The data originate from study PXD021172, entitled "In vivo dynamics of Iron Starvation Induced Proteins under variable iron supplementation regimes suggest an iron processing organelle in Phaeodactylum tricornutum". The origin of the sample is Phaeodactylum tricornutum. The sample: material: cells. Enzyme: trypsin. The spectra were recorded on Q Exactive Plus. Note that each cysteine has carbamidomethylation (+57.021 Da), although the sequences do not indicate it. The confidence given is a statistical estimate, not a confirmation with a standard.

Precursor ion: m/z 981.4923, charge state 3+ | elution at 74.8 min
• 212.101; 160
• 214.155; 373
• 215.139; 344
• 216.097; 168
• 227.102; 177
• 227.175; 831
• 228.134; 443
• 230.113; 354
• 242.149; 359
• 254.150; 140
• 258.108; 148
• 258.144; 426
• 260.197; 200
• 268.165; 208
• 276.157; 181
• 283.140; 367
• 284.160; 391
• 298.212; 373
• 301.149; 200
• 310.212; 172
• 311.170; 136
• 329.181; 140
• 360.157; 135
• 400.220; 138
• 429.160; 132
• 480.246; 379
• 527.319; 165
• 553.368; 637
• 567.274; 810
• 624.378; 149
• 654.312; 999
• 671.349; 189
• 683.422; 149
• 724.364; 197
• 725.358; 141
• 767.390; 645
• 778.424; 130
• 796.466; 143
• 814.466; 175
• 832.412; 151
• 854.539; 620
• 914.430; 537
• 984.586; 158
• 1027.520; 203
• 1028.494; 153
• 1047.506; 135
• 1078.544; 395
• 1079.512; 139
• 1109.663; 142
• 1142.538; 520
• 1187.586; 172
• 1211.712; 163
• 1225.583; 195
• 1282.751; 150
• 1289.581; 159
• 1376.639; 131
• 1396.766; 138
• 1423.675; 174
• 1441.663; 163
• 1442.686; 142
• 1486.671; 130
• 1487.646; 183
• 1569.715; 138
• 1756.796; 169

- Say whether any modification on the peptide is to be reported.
  The answer is yes: oxidation on M16 and oxidation on M19.

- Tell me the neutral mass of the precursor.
  2941.455 Da, from (m/z − 1.00728) × 3.

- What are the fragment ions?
  276.157 = y2 +EK; 480.246 = y4 +GF; 567.274 = y5 +S; 654.312 = y6 +S; 767.390 = y7 +L; 914.430 = y8 +M(+15.99); 1027.520 = y9 +L; 1142.538 = y10 +D; 1289.581 = y11 +M(+15.99); 227.175 = b2 +LL; 298.212 = b3 +A; 527.319 = b5 +TQ; 814.466 = b8 +VTS; 258.144 = y2-H2O; 1078.544 = y10-CH4SO; 1225.583 = y11-CH4SO; 1486.671 = y13-H2O; 1487.646 = y13-NH3; 1569.715 = y14-CH4SO; 796.466 = b8-H2O; 212.101 = int(TQ-H2O); 216.097 = int(NT); 228.134 = int(QV); 230.113 = int(TQ); 283.140 = int(ATQ-H2O); 284.160 = int(SPV); 301.149 = int(ATQ); 310.212 = int(PVL); 311.170 = int(TQV-H2O); 329.181 = int(TQV); 400.220 = int(ATQV)

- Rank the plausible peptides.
  LLATQVTSPVLWENTM(+15.99)DLM(+15.99)LSSGFEK 99%

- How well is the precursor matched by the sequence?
  The computed m/z is 981.4890; the error is therefore +3.3 ppm.